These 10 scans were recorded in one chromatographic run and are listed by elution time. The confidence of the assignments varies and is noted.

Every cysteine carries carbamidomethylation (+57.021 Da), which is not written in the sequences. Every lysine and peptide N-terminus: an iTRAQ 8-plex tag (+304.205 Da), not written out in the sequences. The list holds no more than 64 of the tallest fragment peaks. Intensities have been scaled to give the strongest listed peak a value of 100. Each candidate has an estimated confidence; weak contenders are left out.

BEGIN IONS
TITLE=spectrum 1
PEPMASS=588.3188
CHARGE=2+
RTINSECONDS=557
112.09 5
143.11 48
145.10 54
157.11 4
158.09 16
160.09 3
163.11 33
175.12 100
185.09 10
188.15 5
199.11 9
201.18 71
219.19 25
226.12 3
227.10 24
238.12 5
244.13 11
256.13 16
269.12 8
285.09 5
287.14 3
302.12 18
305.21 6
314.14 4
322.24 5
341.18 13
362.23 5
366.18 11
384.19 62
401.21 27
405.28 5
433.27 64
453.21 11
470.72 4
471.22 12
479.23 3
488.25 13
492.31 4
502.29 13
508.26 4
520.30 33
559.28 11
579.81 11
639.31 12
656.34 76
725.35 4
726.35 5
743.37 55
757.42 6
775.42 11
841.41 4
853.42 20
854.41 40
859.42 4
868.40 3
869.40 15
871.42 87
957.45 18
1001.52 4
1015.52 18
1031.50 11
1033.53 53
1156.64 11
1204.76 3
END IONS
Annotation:
175.12	y1
401.21	y3
488.25	y4
559.28	y5
656.34	y6
743.37	y7
433.27	b1
520.30	b2
775.42	b5
1001.52	b7
157.11	y1-H2O
158.09	y1-NH3
287.14	y2-NH3
384.19	y3-NH3
471.22	y4-NH3
639.31	y6-NH3
725.35	y7-H2O
502.29	b2-H2O
757.42	b5-H2O
405.28	a1
492.31	a2
579.81	precursor-NH3(2+)
185.09	int SP
199.11	int PE-CO
227.10	int PE
238.12	int SPA-H2O
256.13	int SPA
314.14	int SPE
112.09	imm R-NH3
305.21	cleaved tag
Candidate peptides:
1. QSPASPER - 99%
Matched intensity: 50%

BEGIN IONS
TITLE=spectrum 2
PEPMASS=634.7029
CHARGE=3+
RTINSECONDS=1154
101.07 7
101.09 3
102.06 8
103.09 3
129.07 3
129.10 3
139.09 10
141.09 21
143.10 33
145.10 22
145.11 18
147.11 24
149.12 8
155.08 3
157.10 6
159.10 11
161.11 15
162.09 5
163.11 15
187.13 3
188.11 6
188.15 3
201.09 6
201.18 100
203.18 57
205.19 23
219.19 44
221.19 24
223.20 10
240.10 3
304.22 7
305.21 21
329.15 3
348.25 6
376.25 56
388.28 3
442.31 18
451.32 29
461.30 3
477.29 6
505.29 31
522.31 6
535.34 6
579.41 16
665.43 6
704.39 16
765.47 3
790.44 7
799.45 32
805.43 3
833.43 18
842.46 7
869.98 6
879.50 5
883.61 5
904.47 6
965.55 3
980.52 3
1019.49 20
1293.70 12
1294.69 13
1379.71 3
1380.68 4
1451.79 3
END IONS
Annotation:
451.32	y1
883.61	y2
442.31	y2(2+)
535.34	y4(2+)
376.25	b1
505.29	b2
704.39	b4
833.43	b5
904.47	b6
1019.49	b7
1451.79	b8
348.25	a1
477.29	a2
805.43	a5
329.15	int EQA
101.07	imm Q
102.06	imm E
305.21	cleaved tag
Candidate peptides:
1. AEQAEADKK - 99%
Matched intensity: 30%

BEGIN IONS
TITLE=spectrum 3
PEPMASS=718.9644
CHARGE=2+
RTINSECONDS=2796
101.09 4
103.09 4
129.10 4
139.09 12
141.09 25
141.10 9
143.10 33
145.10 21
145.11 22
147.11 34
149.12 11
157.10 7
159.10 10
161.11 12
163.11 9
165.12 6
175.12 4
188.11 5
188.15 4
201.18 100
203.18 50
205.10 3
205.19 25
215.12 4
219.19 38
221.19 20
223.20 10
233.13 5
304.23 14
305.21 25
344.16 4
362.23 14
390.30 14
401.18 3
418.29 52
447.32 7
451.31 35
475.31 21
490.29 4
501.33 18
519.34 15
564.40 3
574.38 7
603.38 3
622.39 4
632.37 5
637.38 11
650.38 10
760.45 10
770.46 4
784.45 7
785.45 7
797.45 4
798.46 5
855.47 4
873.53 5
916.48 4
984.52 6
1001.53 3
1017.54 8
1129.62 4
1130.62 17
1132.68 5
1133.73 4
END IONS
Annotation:
451.31	y1
564.40	y2
362.23	b1
475.31	b2
574.38	b3
760.45	b5
873.53	b6
447.32	a2
Candidate peptides:
1. GLVGEIIK - 90%
Matched intensity: 12%

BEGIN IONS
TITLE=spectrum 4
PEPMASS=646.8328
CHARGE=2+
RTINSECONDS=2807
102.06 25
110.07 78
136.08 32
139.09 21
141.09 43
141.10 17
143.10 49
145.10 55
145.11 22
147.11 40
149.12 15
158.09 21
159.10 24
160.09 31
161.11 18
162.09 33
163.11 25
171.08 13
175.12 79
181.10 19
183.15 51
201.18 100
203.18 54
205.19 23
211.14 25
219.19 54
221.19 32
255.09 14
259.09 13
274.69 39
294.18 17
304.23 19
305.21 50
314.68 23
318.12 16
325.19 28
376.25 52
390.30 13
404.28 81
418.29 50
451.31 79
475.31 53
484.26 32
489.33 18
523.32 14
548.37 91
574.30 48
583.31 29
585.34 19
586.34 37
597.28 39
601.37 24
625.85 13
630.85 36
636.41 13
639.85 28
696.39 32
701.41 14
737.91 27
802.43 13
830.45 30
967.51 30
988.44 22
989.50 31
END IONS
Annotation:
175.12	y1
597.28	y4
418.29	b1
696.39	b3
158.09	y1-NH3
318.12	y2-NH3
390.30	a1
136.08	imm Y
Candidate peptides:
1. LYDYVCR - 75%

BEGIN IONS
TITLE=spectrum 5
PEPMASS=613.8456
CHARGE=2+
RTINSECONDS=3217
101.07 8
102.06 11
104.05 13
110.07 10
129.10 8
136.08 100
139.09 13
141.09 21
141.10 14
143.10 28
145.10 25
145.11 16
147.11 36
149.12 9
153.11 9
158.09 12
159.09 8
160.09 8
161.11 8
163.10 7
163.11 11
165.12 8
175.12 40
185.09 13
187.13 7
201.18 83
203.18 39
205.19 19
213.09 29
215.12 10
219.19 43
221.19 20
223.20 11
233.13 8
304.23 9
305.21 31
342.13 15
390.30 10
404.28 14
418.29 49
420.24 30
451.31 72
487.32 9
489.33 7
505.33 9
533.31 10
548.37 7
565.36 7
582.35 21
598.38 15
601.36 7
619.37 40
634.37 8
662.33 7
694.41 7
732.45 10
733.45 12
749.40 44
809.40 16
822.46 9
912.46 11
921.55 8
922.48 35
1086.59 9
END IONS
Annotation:
175.12	y1
662.33	y5
809.40	y6
418.29	b1
565.36	b2
694.41	b3
822.46	b4
921.55	b5
158.09	y1-NH3
390.30	a1
101.07	imm Q
102.06	imm E
104.05	imm M
Candidate peptides:
1. LFEQVMR - 90%
Matched intensity: 16%

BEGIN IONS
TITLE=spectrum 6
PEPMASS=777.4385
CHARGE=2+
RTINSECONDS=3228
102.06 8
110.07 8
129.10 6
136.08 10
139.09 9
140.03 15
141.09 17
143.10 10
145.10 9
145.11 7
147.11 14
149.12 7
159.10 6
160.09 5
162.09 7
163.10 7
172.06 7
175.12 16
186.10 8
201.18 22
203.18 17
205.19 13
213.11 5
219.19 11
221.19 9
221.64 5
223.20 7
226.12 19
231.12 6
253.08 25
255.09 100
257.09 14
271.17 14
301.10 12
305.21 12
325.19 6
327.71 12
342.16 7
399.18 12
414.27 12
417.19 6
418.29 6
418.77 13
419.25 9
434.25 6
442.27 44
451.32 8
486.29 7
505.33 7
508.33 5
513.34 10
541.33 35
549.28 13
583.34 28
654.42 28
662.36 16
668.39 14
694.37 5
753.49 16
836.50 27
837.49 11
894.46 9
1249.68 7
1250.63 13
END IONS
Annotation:
175.12	y1
434.25	b1
549.28	b2
271.17	y2-NH3
102.06	imm E
136.08	imm Y
Candidate peptides:
1. EDVYVVGTVLR - 90%
Matched intensity: 8%

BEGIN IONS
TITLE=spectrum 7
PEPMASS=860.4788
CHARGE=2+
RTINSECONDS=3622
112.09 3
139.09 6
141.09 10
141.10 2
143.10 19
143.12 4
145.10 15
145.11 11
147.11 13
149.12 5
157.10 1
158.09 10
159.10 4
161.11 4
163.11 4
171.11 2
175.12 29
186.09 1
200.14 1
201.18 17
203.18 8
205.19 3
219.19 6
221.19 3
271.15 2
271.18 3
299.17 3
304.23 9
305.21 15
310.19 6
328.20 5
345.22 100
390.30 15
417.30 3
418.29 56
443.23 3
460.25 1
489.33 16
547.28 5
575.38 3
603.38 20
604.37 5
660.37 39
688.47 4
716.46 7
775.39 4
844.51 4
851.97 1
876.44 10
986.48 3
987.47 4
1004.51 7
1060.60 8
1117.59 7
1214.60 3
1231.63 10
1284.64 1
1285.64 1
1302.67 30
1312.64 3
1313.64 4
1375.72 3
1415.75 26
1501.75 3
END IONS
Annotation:
175.12	y1
345.22	y3
460.25	y4
547.28	y5
660.37	y6
775.39	y7
876.44	y8
1004.51	y9
1117.59	y10
1231.63	y11
1302.67	y12
418.29	b1
489.33	b2
603.38	b3
716.46	b4
844.51	b5
1060.60	b7
1375.72	b10
158.09	y1-NH3
271.18	y2-NH3
328.20	y3-NH3
443.23	y4-NH3
986.48	y9-H2O
987.47	y9-NH3
1214.60	y11-NH3
1284.64	y12-H2O
1285.64	y12-NH3
1415.75	b11-NH3
390.30	a1
575.38	a3
688.47	a4
851.97	precursor-NH3(2+)
143.12	int GL-CO
171.11	int GL
186.09	int AN
299.17	int ANL
112.09	imm R-NH3
Candidate peptides:
1. IANLQTDLSDGLR - 99%
Matched intensity: 71%

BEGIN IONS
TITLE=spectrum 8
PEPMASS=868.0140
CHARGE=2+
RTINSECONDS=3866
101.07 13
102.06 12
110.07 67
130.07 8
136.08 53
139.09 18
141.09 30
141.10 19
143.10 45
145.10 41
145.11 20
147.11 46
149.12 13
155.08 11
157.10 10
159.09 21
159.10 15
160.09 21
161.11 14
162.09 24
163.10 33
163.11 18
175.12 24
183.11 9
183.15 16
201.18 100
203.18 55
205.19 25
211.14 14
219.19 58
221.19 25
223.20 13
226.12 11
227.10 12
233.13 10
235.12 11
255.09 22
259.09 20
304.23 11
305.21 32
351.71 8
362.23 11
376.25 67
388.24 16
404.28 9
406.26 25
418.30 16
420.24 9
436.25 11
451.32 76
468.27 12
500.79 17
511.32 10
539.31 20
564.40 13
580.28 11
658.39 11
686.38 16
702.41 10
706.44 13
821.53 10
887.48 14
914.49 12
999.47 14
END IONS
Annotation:
451.32	y1
564.40	y2
821.53	y5
376.25	b1
539.31	b2
686.38	b3
914.49	b5
511.32	a2
658.39	a3
136.08	imm Y
305.21	cleaved tag
Candidate peptides:
1. AYFLDGSLLK - 98%
Matched intensity: 22%

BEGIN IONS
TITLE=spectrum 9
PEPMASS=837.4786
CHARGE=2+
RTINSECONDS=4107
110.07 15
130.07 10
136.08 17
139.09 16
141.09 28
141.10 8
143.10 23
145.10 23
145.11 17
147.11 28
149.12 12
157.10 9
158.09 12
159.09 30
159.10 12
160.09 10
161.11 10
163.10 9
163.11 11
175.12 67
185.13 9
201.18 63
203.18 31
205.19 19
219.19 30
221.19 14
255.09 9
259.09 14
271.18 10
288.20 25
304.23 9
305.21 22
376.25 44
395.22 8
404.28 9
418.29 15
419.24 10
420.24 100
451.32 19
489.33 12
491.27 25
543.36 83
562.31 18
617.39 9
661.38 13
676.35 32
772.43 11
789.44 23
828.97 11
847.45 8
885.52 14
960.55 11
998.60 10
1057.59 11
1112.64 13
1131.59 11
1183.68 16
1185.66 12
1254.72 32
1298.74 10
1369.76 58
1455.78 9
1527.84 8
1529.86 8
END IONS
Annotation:
175.12	y1
288.20	y2
543.36	y5
772.43	y7
885.52	y8
998.60	y9
1112.64	y10
1183.68	y11
1254.72	y12
420.24	b1
491.27	b2
562.31	b3
676.35	b4
789.44	b5
1131.59	b8
158.09	y1-NH3
271.18	y2-NH3
828.97	precursor-NH3(2+)
Candidate peptides:
1. DAANLLNDALAIR - 99%
Matched intensity: 40%

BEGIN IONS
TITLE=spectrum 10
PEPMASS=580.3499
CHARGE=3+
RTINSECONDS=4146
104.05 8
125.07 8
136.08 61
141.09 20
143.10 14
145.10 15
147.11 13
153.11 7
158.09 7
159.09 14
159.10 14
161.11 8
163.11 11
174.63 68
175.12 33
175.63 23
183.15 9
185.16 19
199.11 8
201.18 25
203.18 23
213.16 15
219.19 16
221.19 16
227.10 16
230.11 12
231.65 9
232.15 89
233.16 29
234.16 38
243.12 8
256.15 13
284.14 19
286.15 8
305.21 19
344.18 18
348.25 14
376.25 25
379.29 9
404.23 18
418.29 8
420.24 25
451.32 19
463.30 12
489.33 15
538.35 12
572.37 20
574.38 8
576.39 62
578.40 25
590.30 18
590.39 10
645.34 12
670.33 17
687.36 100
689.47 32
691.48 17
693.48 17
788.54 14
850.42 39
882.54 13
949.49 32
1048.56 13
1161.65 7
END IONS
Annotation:
175.12	y1
882.54	y8
420.24	b1
645.34	b3
158.09	y1-NH3
Candidate peptides:
1. DPQLVPILIEAAR - 55%

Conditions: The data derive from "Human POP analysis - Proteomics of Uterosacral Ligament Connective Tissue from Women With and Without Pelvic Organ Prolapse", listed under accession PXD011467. The sample is from Homo sapiens. Sample details: material: uterosacral ligament connective tissue. Enzyme used for proteolysis: trypsin. The data come from Q Exactive.